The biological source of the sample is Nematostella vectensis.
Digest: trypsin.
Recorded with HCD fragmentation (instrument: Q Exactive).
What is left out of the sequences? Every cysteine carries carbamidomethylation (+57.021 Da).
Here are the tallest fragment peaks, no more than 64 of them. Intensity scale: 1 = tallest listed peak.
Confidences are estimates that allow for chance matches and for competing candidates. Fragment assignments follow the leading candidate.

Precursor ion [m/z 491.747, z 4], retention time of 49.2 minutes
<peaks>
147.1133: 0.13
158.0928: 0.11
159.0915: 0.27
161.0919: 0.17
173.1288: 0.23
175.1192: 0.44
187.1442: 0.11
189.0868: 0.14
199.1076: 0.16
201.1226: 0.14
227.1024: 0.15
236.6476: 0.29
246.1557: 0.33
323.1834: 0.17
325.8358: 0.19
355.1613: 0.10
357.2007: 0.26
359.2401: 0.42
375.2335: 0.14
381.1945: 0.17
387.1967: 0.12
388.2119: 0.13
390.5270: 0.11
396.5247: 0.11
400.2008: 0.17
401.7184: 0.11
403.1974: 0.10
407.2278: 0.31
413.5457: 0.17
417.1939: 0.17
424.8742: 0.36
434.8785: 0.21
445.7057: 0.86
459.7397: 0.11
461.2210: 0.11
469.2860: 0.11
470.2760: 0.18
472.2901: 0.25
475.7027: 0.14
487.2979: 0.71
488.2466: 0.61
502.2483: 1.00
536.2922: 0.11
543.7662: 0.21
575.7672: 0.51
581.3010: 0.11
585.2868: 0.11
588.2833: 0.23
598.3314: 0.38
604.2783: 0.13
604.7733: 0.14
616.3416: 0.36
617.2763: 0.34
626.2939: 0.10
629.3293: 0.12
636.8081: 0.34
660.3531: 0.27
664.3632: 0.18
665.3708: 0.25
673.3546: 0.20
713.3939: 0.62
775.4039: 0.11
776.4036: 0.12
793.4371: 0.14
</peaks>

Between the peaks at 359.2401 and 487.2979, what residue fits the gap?
Gap: 128.0578 | Match: glutamine (Q) | Residue mass: 128.0586

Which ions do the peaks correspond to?
158.0928 y1-NH3+, 175.1192 y1+, 199.1076 int TP, 227.1024 int PE, 246.1557 y2+, 355.1613 int PEQ, 357.2007 y6++, 359.2401 y3+, 417.1939 b6++, 445.7057 b7++, 469.2860 y4-H2O+, 470.2760 y4-NH3+, 487.2979 y4+, 502.2483 b8++, 536.2922 b4+, 575.7672 b9++, 598.3314 y5-H2O+, 616.3416 y5+, 626.2939 b10++, 673.3546 b5+, 713.3939 y6+

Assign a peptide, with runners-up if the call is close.
HRIEHCGLM(ox)TPEQIAR (confidence 0.99)

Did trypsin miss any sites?
1, on the C-terminal side of R2.